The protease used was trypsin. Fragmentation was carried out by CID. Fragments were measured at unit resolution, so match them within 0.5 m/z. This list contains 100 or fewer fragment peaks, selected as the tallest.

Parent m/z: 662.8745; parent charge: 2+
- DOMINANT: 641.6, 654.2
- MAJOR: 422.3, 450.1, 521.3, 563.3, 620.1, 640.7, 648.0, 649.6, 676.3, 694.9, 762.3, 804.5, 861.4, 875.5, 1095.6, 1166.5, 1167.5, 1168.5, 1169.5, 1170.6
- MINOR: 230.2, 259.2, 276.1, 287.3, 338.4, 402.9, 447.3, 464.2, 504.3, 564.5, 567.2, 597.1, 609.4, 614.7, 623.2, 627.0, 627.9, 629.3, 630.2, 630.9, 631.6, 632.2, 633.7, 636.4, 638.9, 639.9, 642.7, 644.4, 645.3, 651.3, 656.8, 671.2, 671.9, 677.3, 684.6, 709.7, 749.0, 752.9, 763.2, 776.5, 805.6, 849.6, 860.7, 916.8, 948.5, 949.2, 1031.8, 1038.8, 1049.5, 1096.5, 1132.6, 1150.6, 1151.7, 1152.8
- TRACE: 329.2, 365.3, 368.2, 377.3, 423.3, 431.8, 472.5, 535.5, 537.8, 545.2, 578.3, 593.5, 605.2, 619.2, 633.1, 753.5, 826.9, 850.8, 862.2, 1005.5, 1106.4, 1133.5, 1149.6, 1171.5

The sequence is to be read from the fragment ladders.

At charge 2+, a precursor m/z of 662.8745 gives a neutral mass of 1323.734 Da.

y series read C-terminus first; origin at water plus a proton (19.018):
y2 276.1: +257.1 = a gap that may be A + W, or C(+57.02) + P, or E + Q, or R + T (this step gives no order)
y3 377.3: +101.2 = T
y4 464.2: +86.9 = S
y5 521.3: +57.1 = G
y7 762.3: +241.0 = a gap that may be L/I + Q (this step gives no order)
y8 875.5: +113.2 = L/I
Gap between the last y ion and the whole peptide (MH+): 449.2 = a gap that may be G + Y, after taking off the terminal +229.16 (this step gives no order)

b ladder (N-terminus first), start = proton (1.007):
b1 287.3: +286.3 = G with the terminal +229.16
b2 450.1: +162.8 = Y
b3 563.3: +113.2 = L/I
b4 676.3: +113.0 = L/I
b5 804.5: +128.2 = Q
b6 861.4: +56.9 = G
b7 948.5: +87.1 = S
b8 1049.5: +101.0 = T
b9 1150.6: +101.1 = T
Subtracting water and the last b ion from MH+: 156.1 = R

[TMT6plex]-GYLLQGSTTR, calculated mass 1323.735 Da, is the peptide that was matched. Telling L from I takes more than these masses.

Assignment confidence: 0.99
Interpreted peaks: y2 at 276.1; b1 at 287.3; y3 at 377.3; a2 at 422.3; b2 at 450.1; y4 at 464.2; y5 at 521.3; b3-H2O at 545.2; b3 at 563.3; y6-NH3 at 632.2; y6-NH3 13C at 633.1; parent-H2O++ at 654.2; b4 at 676.3; b4 13C at 677.3; y7 at 762.3; y7 13C at 763.2; b5 at 804.5; b5 13C at 805.6; b6 at 861.4; b6 13C at 862.2; y8 at 875.5; b7 at 948.5; b8 at 1049.5; b9-H2O at 1132.6; b9 at 1150.6; b9 13C at 1151.7